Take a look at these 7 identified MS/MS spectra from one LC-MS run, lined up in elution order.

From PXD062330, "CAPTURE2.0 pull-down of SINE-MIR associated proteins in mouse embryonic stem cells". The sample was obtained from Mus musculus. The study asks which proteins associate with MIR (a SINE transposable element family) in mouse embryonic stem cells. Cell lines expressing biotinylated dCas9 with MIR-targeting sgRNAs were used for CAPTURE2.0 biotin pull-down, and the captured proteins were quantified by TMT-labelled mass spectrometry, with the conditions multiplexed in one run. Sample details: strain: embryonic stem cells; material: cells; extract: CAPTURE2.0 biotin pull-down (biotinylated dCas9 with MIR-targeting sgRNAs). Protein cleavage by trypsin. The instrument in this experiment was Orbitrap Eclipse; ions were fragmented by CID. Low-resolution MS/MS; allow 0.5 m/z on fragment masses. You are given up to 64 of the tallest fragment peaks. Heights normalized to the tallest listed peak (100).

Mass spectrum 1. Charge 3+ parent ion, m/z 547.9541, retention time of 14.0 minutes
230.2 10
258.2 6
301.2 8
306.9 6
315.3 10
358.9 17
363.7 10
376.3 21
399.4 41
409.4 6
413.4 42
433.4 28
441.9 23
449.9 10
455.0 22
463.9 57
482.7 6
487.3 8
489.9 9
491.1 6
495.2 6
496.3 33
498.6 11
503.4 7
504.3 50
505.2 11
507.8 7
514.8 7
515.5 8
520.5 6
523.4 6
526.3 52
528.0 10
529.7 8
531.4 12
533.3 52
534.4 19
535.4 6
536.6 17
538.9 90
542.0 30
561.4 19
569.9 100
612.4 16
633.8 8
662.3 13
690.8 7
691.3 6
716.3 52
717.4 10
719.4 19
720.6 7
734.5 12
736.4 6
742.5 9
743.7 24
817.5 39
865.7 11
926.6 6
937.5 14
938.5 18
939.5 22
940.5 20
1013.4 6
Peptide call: [TMT6plex]-RENPVTPDQNSR (99%)
Protein's organism: Mus musculus
Annotation: 569.9 [b8(2+)], 463.9 [b6(2+)], 716.3 [y6], 504.3 [y4], 413.4 [b5(2+)], 817.5 [y7], 542.0 [prec-H2O(3+)], 455.0 [b6-H2O(2+)], 376.3 [y3], 358.9 [y6(2+)], 612.4 [b3-NH3], 734.5 [b11(2+)], 505.2 [y4+i], 315.3 [b3(2+)], 449.9 [y8-H2O(2+)], 717.4 [y6+i], 363.7 [b4(2+)], 515.5 [b2], 633.8 [b9(2+)], 503.4 [b7-H2O(2+)], 1013.4 [y9], 409.4 [y7(2+)], 926.6 [b6], 258.2 [b2(2+)]

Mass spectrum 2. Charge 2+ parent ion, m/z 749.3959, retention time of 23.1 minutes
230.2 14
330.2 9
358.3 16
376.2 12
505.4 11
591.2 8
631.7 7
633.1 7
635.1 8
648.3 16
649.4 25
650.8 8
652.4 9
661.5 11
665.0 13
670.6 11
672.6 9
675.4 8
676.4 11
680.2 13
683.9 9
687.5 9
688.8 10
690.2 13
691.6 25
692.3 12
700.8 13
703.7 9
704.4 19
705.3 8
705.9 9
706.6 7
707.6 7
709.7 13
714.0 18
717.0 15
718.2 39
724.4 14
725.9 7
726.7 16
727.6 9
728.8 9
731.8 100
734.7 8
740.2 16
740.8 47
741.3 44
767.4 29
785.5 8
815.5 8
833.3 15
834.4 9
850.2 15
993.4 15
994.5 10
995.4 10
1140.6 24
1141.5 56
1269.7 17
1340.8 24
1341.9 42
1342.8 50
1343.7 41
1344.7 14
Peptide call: [TMT6plex]-QFC[Carbamidomethyl]GQGSQK[TMT6plex] (99%)
Protein's organism: Mus musculus
Annotation: 741.3 [prec-NH3(2+)], 1140.6 [y8], 704.4 [b4-H2O], 648.3 [y4 or b3-NH3], 740.2 [prec-H2O(2+)], 358.3 [b1 or y1-H2O], 993.4 [y7], 833.3 [y6], 850.2 [b5], 376.2 [y1], 505.4 [b2], 330.2 [a1], 834.4 [y6+i], 815.5 [y6-H2O], 591.2 [y3]

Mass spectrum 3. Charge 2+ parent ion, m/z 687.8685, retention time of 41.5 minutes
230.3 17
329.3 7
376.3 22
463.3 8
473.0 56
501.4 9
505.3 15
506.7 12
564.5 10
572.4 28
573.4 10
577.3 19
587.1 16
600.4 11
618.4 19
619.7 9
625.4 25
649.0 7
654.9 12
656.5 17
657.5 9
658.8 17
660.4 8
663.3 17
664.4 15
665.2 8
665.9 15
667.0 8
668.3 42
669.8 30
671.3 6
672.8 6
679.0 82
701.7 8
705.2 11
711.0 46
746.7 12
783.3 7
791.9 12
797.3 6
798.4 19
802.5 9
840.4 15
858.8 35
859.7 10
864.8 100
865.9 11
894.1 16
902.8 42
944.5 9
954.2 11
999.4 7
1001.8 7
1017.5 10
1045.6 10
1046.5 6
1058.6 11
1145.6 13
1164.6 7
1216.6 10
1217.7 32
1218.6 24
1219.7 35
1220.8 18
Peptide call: [TMT6plex]-SMESFTSK[TMT6plex] (99%)
Protein's organism: Mus musculus
Annotation: 679.0 [prec-H2O(2+)], 376.3 [y1], 798.4 [y5], 577.3 [b3], 1058.6 [y7], 564.5 [y3], 463.3 [y2], 999.4 [b7], 783.3 [a5]

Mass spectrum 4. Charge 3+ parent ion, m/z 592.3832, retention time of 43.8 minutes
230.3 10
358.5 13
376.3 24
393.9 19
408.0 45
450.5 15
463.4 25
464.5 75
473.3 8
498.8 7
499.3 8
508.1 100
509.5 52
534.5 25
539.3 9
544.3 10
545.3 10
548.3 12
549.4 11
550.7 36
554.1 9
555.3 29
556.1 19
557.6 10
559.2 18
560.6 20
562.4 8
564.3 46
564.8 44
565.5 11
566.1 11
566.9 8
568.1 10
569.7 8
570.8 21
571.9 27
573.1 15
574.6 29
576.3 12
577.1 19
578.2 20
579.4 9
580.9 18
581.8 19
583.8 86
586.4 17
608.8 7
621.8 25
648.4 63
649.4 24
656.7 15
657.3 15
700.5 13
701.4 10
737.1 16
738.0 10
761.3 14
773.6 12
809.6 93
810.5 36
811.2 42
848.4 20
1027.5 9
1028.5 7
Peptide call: [TMT6plex]-K[TMT6plex]QVLSLGGASK[TMT6plex] (99%)
Protein's organism: Mus musculus
Annotation: 508.1 [b5(2+)], 464.5 [b4(2+)], 648.4 [y5], 564.3 [b6(2+)], 408.0 [b3(2+)], 621.8 [b8(2+)], 534.5 [y3], 463.4 [y2], 649.4 [y5+i], 376.3 [y1], 358.5 [b2(2+)], 700.5 [b10(2+)], 473.3 [y8-NH3(2+)], 498.8 [b5-H2O(2+)]

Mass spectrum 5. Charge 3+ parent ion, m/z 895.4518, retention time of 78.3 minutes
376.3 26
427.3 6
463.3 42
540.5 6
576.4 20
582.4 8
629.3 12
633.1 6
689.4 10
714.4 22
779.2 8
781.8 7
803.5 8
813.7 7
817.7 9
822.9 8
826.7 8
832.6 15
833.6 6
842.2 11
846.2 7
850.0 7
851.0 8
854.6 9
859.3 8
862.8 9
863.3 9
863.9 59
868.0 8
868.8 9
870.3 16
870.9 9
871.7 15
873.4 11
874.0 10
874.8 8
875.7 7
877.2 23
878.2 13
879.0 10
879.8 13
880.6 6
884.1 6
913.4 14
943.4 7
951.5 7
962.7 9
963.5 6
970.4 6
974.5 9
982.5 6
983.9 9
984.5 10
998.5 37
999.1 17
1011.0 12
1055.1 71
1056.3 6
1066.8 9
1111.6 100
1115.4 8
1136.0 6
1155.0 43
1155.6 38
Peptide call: [TMT6plex]-WQGLPYSEC[Carbamidomethyl]SWEDGALISK[TMT6plex] (90%)
Protein's organism: Mus musculus
Annotation: 1111.6 [b17(2+)], 1055.1 [b16(2+)], 1155.0 [b18(2+)], 463.3 [y2], 998.5 [b15(2+)], 376.3 [y1], 877.2 [b12(2+)], 714.4 [b4], 576.4 [y3], 689.4 [y4], 974.5 [b6], 817.7 [y6], 868.0 [b12-H2O(2+)]

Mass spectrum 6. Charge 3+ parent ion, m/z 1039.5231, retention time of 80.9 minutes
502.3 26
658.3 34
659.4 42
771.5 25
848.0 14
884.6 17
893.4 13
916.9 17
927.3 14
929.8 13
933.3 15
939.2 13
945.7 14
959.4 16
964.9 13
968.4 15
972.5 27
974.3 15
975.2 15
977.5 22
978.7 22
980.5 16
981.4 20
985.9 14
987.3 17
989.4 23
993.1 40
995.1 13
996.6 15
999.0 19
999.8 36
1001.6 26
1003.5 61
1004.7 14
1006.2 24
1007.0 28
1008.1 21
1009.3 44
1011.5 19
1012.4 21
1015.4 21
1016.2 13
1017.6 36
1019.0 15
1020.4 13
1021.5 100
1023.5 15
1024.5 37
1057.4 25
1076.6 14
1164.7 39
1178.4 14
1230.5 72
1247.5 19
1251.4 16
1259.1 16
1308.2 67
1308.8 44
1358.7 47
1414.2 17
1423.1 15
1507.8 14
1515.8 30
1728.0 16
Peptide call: [TMT6plex]-TTQVPQFLYEAGYSSEDSIIGVTEPR (90%)
Protein's organism: Mus musculus
Annotation: 1230.5 [b20(2+)], 1308.2 [b22(2+)], 1358.7 [b23(2+)], 659.4 [b4], 1164.7 [b19-H2O(2+)], 658.3 [y6], 1007.0 [b16-H2O(2+)], 502.3 [y4], 771.5 [y7], 1414.2 [b24-H2O(2+)], 987.3 [y18(2+)], 884.6 [y8 or b6], 1728.0 [b13], 1423.1 [b24(2+)], 1507.8 [b11]

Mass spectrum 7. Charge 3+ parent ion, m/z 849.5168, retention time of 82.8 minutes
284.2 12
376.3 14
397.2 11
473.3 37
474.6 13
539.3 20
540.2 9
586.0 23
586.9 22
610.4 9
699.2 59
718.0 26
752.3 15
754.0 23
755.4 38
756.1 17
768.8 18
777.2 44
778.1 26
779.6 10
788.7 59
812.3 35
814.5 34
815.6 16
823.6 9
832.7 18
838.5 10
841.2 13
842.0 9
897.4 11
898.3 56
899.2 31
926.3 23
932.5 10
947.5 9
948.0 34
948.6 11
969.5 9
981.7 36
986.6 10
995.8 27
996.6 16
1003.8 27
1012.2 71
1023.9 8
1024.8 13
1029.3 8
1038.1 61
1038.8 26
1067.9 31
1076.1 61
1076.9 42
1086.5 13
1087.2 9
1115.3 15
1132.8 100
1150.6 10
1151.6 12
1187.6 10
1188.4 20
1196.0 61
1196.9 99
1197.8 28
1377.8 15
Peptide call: [Acetyl]-AAVLQQVLERPELNK[TMT6plex]LPK[TMT6plex] (99%)
Protein's organism: Mus musculus
Annotation: 1076.1 [y14(2+)], 699.2 [y8(2+)], 898.3 [y11(2+)], 777.2 [y9(2+)], 755.4 [y15(3+)], 473.3 [y2], 948.0 [y12(2+)], 586.0 [y6(2+)], 752.3 [b7], 376.3 [y1], 1086.5 [b17(2+)], 284.2 [b3], 397.2 [b4], 1150.6 [b10], 842.0 [y10(2+)]